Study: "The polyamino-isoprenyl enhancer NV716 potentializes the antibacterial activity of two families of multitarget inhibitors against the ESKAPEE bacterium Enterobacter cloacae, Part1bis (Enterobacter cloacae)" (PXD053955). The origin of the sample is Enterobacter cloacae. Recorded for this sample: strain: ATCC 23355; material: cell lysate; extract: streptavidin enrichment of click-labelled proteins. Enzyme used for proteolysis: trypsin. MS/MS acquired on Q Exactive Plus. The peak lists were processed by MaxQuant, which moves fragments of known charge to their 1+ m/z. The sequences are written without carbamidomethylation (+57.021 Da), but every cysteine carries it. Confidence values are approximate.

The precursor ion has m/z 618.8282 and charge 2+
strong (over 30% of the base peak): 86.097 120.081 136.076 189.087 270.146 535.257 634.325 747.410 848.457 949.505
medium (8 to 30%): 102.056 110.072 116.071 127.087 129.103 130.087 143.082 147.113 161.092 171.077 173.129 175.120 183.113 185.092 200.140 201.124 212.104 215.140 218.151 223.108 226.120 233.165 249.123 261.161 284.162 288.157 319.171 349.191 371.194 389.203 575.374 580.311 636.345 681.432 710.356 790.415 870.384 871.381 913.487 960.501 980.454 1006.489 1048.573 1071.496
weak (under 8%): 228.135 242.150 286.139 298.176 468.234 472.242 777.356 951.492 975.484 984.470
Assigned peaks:
86.097: imm(L/I)
102.056: imm(E)
129.103: y1-H2O
130.087: y1-NH3
147.113: y1
161.092: a2
171.077: b2-H2O
189.087: b2
200.140: y2-H2O
201.124: y2-NH3
215.140: int. TL
218.151: y2
270.146: b3-H2O
286.139: int. VGE
288.157: b3
349.191: y3
371.194: b4-H2O
389.203: b4
472.242: b5-H2O
535.257: y5
634.325: y6
747.410: y7
848.457: y8
949.505: y9
1048.573: y10
Top hit: STVTTLVGEMAK (99%)
Mods: none | Molecular formula: C52H93N13O19S | Calculated monoisotopic mass: 1235.6431 Da | Intensity explained: 58% | Cleavages seen: 9 of 11 | Neutral mass: 1235.642 Da | Residues whose order the peaks leave open: S1-T2, G8-E9